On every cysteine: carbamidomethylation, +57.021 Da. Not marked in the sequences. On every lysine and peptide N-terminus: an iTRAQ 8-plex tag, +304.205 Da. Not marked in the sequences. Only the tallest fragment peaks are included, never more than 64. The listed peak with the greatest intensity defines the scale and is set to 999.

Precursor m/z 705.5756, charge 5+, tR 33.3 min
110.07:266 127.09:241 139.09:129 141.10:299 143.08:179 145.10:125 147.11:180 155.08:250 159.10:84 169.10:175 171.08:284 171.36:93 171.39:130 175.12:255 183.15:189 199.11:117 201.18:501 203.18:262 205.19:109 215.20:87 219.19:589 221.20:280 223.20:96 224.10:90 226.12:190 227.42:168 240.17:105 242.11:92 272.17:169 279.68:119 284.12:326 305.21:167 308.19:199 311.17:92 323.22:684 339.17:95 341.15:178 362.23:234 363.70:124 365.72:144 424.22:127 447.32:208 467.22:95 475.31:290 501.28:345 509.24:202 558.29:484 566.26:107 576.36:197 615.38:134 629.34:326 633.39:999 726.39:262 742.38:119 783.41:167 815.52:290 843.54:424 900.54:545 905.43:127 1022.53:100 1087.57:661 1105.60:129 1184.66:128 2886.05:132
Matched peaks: 175.12 (y1), 501.28 (y5), 558.29 (y6), 629.34 (y7), 726.39 (y8), 363.70 (y8^2), 783.41 (y9), 362.23 (b1), 475.31 (b2), 576.36 (b3), 633.39 (b4), 843.54 (b6), 900.54 (b7), 615.38 (b4-18), 447.32 (a2), 815.52 (a6), 226.12 (GPA internal), 242.11 (GP[Oxidation]A internal), 284.12 (GP[Oxidation]P[Oxidation] internal), 339.17 (PSGP internal), 341.15 (GP[Oxidation]P[Oxidation]G internal), 424.22 (PAGPT internal), 467.22 (PSGPAG internal), 305.21 (intact tag)
Plausible peptides: {"GLTGPIGP[Oxidation]P[Oxidation]GP[Oxidation]AGAP[Oxidation]GDKGETGPSGPAGPTGAR": "10%", "GLTGPIGP[Oxidation]P[Oxidation]GPAGAP[Oxidation]GDKGETGP[Oxidation]SGPAGPTGAR": "10%", "GLTGPIGPP[Oxidation]GP[Oxidation]AGAP[Oxidation]GDKGETGP[Oxidation]SGPAGPTGAR": "10%", "something else": "70%"}
Too few site-determining ions to place the modification firmly.
Observed mass: 3522.842 Da

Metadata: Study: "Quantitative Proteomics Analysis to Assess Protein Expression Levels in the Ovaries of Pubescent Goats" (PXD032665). Sample: Capra hircus. Conditions of this sample: strain: Anhui white goat; material: ovary; itraq mix: prepubertal and pubertal ovaries. The digestion used trypsin. Spectra were acquired on Q Exactive HF.